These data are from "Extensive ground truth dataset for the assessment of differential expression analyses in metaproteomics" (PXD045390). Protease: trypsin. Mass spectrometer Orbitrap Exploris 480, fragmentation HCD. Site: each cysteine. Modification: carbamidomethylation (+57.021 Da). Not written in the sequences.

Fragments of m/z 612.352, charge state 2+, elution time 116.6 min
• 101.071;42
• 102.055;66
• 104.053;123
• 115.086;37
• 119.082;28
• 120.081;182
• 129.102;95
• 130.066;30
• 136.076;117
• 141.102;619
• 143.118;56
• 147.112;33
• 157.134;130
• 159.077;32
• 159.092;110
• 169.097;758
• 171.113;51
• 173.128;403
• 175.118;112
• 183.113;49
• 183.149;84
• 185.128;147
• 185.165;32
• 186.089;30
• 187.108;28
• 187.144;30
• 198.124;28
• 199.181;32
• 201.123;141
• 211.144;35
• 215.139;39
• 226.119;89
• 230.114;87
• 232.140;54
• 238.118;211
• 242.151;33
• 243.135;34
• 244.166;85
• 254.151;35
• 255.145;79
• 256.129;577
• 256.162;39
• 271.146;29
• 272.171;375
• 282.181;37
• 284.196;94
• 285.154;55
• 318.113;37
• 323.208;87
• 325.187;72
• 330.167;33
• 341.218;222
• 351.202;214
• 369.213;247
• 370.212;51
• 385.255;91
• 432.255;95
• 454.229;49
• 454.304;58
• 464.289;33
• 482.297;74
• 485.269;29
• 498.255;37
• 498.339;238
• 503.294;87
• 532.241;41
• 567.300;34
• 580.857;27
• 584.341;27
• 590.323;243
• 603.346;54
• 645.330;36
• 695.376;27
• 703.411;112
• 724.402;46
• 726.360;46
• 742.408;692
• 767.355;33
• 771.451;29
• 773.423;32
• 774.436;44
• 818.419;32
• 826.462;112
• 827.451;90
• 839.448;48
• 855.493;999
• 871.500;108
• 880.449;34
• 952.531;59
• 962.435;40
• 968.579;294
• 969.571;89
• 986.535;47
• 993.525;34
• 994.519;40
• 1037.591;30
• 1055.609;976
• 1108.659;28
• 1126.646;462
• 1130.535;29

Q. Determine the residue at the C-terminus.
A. R (arginine).

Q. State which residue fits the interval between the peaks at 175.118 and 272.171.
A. A residue mass of 97.053, that of proline (P), matches the observed gap of 97.053.

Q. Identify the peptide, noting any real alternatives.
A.
1. PASILEDLIPR	confident

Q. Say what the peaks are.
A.
102.055 → E immonium
141.102 → a(2)
159.077 → int. AS
169.097 → b(2)
173.128 → int. SI-CO
175.118 → y(1)
183.113 → int. SI-H2O
183.149 → int. IP-CO
201.123 → int. SI
211.144 → int. IP
215.139 → int. LE-CO
238.118 → b(3)-H2O
243.135 → int. LE
255.145 → y(2)-NH3
256.129 → b(3)
272.171 → y(2)
341.218 → a(4)
351.202 → b(4)-H2O
369.213 → b(4)
385.255 → y(3)
454.304 → a(5)
464.289 → b(5)-H2O
482.297 → b(5)
498.339 → y(4)
603.346 → precursor-H2O 2+
724.402 → y(6)-H2O
726.360 → b(7)
742.408 → y(6)
839.448 → b(8)
855.493 → y(7)
952.531 → b(9)
968.579 → y(8)
1037.591 → y(9)-H2O
1055.609 → y(9)
1126.646 → y(10)

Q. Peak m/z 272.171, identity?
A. The ion at m/z 272.171 is y(2), corresponding to the last 2 residues (PR), charge 1+.